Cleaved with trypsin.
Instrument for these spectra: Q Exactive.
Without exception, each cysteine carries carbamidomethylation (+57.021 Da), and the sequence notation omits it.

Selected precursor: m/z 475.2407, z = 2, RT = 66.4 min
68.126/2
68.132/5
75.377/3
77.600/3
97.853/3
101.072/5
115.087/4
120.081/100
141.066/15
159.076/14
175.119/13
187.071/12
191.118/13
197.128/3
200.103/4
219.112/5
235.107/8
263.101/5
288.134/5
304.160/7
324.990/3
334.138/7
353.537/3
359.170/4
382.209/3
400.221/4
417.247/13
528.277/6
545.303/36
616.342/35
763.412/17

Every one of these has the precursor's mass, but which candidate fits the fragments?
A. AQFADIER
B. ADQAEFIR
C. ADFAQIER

C. Matched fragment ions of the b and y series: 4 for A, 4 for B and 9 for C.

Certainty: 0.99
Ion assignments: imm(Q) = 101.072; imm(F) = 120.081; a2 = 159.076; y1 = 175.119; b2 = 187.071; internal FA-CO = 191.118; internal AQ = 200.103; internal FA = 219.112; internal DF-CO = 235.107; internal DF = 263.101; y2 = 304.160; b3 = 334.138; y6++ = 382.209; y3-NH3 = 400.221; y3 = 417.247; y4-NH3 = 528.277; y4 = 545.303; y5 = 616.342; y6 = 763.412